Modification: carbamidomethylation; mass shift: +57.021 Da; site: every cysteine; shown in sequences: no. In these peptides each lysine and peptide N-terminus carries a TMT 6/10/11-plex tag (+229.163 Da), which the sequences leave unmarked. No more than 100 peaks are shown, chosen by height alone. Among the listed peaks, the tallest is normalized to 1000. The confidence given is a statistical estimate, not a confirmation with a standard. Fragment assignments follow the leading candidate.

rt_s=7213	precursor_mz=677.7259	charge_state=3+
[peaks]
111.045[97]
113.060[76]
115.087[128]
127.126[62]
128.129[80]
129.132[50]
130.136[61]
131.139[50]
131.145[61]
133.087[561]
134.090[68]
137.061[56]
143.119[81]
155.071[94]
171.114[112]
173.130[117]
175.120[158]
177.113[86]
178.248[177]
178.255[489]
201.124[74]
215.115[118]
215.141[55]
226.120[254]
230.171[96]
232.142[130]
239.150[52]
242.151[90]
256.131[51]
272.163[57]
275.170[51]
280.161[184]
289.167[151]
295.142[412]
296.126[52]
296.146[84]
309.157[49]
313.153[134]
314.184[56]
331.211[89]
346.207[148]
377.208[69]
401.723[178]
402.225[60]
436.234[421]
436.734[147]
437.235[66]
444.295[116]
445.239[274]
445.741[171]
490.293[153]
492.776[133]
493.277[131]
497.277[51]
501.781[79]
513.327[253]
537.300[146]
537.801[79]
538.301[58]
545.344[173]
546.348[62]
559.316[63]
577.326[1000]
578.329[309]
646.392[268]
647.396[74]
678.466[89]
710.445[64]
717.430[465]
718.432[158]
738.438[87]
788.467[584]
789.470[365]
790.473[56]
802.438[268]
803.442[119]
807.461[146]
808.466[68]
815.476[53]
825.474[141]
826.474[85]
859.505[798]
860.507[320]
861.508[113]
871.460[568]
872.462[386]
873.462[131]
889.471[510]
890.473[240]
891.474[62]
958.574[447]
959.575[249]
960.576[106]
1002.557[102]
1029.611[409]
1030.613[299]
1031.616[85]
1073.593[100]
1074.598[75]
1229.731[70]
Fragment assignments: 127.126 [reporter ion] | 128.129 [reporter ion] | 129.132 [reporter ion] | 130.136 [reporter ion] | 131.139 [reporter ion] | 131.145 [reporter ion] | 143.119 [int AV-CO] | 171.114 [int AV] | 173.130 [int IS-CO] | 175.120 [y_1] | 201.124 [int IS] | 215.115 [y_2-NH3] | 215.141 [int TL] | 226.120 [int PQ] | 230.171 [whole tag] | 232.142 [y_2] | 242.151 [int AVA] | 272.163 [int SIA] | 295.142 [int SPQ-H2O] | 296.146 [int SPQ-H2O 13C] | 313.153 [int SPQ] | 314.184 [y_3-NH3] | 331.211 [y_3] | 377.208 [b_1] | 444.295 [y_4] | 490.293 [b_2] | 497.277 [int PQSIA] | 513.327 [b_3-CH4SO] | 545.344 [y_5] | 546.348 [y_5 13C] | 559.316 [b_3-H2O] | 577.326 [b_3] | 578.329 [b_3 13C] | 646.392 [y_6] | 647.396 [y_6 13C] | 717.430 [y_7] | 718.432 [y_7 13C] | 738.438 [b_5-CH4SO] | 788.467 [y_8] | 789.470 [y_8 13C] | 790.473 [y_8 13C2] | 802.438 [b_5] | 803.442 [b_5 13C] | 825.474 [b_6-CH4SO] | 826.474 [b_6-CH4SO 13C] | 859.505 [y_9] | 860.507 [y_9 13C] | 861.508 [y_9 13C2] | 871.460 [b_6-H2O] | 872.462 [b_6-H2O 13C] | 873.462 [b_6-H2O 13C2] | 889.471 [b_6] | 890.473 [b_6 13C] | 891.474 [b_6 13C2] | 958.574 [y_10] | 959.575 [y_10 13C] | 960.576 [y_10 13C2] | 1002.557 [b_7] | 1029.611 [y_11] | 1030.613 [y_11 13C] | 1031.616 [y_11 13C2] | 1073.593 [b_8] | 1074.598 [b_8 13C] | 1229.731 [y_13]
Sequence: M(ox)ISPQSIAVAAATTLVGR
Confidence: 0.99
Chemical formula: C85[13C]4H156N23[15N]O27S | Precursor mass error: +8.0 ppm | Taxon: Desulfitobacterium hafniense | Measured neutral mass: 2030.156 Da | Stretches of unproven order: P4-Q5

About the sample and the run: Source species: Desulfitobacterium hafniense DCB-2. Sample details: strain: DCB-2; material: cells; extract: OFF-Gel peptide fraction; fraction: 12. The enzyme used for digestion was trypsin. Mass spectrometer: Orbitrap Fusion Lumos. Fragmentation method: HCD.